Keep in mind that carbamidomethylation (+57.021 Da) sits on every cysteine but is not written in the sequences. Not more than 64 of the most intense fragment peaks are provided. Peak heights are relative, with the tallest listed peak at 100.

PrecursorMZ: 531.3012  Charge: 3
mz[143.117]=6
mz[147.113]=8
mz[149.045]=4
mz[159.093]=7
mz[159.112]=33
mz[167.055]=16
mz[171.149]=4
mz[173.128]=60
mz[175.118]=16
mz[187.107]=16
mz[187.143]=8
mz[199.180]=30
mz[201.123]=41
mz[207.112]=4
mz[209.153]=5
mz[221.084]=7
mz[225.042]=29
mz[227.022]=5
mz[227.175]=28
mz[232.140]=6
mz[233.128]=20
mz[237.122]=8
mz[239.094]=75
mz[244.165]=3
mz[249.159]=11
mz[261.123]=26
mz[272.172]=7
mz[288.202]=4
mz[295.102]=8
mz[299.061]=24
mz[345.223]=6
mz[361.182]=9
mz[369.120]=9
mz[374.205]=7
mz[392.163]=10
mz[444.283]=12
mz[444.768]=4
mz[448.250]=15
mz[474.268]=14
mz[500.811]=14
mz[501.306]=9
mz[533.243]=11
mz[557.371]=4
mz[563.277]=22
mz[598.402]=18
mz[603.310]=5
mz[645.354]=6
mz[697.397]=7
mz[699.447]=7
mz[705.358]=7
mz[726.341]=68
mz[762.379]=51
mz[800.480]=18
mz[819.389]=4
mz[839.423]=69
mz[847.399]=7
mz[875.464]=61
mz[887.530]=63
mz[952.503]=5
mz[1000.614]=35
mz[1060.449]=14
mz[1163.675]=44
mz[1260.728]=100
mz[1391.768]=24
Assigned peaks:
175.118 y1 +R
288.202 y2 +L
598.402 y5 +PAK[Methyl]
699.447 y6 +T
887.530 y8 +ST
1000.614 y9 +I
500.811 y9^2
1163.675 y10 +Y
1260.728 y11 +P
1391.768 y12 +M
201.123 b2 +TV
705.358 b6
173.128 a2
374.205 PYI internal
392.163 MPY internal
Peptide matches:
#1 TVMPYISTTPAK[Methyl]LR | strong
Modifications: methylation on K12; Monoisotopic mass: 1590.8803 Da; Backbone bonds with an ion: 9 of 13; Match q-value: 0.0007; From protein: Integrin beta-1 (ITGB1, P05556); Species: Homo sapiens; Precursor neutral mass: 1590.882 Da

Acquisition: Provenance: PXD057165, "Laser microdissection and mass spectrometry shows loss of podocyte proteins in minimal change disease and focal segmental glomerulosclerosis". The sample under study is from Homo sapiens. The sample: material: kidney glomeruli (laser-microdissected, FFPE biopsy); clinical group: membranous nephropathy. Enzymatic digestion was performed using trypsin. Instrument for these spectra: Q Exactive.